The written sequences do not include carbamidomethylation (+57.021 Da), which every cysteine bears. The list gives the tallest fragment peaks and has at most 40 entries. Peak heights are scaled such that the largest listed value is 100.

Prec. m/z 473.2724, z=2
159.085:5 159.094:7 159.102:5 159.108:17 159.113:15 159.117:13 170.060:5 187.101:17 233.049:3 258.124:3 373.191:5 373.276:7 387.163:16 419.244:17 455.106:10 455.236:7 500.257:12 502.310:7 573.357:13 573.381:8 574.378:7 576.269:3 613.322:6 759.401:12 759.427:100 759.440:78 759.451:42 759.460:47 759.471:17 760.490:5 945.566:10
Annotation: 373.276 (y3 +LIK) | 573.357 (y5 +AE) | 759.440 (y6 +W) | 373.191 (b3 +SVW) | 159.113 (a2) | 387.163 (internal WAE) | 159.094 (immonium W)
Peptide call: SVWAELIK (strong, 90%)
Formula: C45H72N10O12; Monoisotopic mass: 944.5331 Da; Intensity explained: 27%; Bonds covered: 3 of 7; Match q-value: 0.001; Protein match: Synaptic vesicle membrane protein VAT 1 (D915_002581, A0A4E0RL95); Position in protein: 372-379; Species: Fasciola hepatica; Measured neutral mass: 944.530 Da; Residues the ladder does not order: S1-V2, A4-E5, L6-K8

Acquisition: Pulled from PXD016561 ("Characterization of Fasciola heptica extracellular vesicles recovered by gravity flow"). In terms of species, the sample is from Fasciola hepatica. Recorded for this sample: material: extracellular vesicles from excretory-secretory products; time: adult stage, 5 h culture; extract: gravity flow dialysis isolation. Digestion enzyme: trypsin.